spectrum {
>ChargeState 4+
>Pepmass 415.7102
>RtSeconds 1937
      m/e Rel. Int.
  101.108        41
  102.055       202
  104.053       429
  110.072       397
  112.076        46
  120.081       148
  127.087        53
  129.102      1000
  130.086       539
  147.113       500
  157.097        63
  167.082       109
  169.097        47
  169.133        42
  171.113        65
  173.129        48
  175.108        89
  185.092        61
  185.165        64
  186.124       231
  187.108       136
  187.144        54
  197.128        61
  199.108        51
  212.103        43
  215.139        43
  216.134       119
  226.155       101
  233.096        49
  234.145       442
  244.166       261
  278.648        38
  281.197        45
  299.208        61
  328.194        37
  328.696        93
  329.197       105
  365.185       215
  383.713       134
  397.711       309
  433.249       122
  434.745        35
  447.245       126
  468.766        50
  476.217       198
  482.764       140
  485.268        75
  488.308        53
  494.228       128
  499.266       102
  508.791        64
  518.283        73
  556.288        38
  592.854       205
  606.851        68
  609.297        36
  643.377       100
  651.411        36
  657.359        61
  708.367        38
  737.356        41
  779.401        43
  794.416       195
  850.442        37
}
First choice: GKIETQHVAAMEMSK
P(correct): 0.99
Modified residues: none | Theoretical neutral mass: 1658.8120 Da | Mass error: -0.2 ppm | Source protein: Hexokinase HKDC1 (Hkdc1, Q91W97) | Measured neutral mass: 1658.812 Da | Residues the ladder does not order: G1-K2, E4-Q6
Peak assignments: 101.108 (imm K); 102.055 (imm E); 104.053 (imm M); 110.072 (imm H); 129.102 (y1-H2O+); 130.086 (y1-NH3+); 147.113 (y1+); 169.097 (b2-NH3+); 171.113 (internal VA); 186.124 (b2+); 216.134 (y2-H2O+); 234.145 (y2+); 281.197 (b3-H2O+); 299.208 (b3+); 365.185 (y3+); 397.711 (b7++); 447.245 (b8++); 476.217 (y4-H2O+); 482.764 (b9++); 494.228 (y4+); 518.283 (b10++); 657.359 (b6+); 794.416 (b7+)

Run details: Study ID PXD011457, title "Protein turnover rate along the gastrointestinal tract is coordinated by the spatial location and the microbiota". The sample was obtained from Mus musculus. Protease: trypsin. The fragments were produced by HCD.